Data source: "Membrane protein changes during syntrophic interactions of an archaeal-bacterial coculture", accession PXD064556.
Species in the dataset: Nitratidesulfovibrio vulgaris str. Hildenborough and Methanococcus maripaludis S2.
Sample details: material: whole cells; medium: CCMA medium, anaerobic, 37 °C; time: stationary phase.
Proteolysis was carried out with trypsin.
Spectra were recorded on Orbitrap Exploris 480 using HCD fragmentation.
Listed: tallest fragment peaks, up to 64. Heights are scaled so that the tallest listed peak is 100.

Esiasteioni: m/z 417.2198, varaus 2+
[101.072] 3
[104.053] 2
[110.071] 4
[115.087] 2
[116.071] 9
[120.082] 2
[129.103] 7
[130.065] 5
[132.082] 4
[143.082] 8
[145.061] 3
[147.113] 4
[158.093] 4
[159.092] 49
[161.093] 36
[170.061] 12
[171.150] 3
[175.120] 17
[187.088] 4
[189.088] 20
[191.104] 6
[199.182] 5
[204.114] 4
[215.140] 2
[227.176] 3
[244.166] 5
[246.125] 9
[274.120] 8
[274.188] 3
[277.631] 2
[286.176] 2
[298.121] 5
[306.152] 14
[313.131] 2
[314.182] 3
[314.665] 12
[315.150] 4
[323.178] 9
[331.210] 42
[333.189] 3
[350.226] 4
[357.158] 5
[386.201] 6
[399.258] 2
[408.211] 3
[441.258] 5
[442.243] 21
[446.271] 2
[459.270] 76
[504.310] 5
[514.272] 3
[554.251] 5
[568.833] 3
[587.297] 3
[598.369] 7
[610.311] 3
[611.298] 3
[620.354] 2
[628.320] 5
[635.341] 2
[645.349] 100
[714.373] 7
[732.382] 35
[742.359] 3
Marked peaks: 175.120 -> y1 | 274.188 -> y2 | 331.210 -> y3 | 459.270 -> y4 | 645.349 -> y5 | 323.178 -> y5^2+ | 732.382 -> y6 | 189.088 -> b2 | 158.093 -> y1-NH3 | 314.182 -> y3-NH3 | 441.258 -> y4-H2O | 442.243 -> y4-NH3 | 628.320 -> y5-NH3 | 314.665 -> y5-NH3^2+ | 714.373 -> y6-H2O | 357.158 -> b3-H2O | 161.093 -> a2 | 408.211 -> parent-H2O^2+ | 246.125 -> SW-CO internal | 274.120 -> SW internal | 101.072 -> imm Q | 159.092 -> imm W
Proposed sequence: TSWQGVR, 99%
Mods: none
Chemical formula: C36H56N12O11
Theoretical neutral mass: 832.4192 Da
Error: +7.1 ppm
Share of listed intensity explained: 73%
Bonds covered: 6 of 6
Species: Nitratidesulfovibrio vulgaris
Neutral mass: 832.425 Da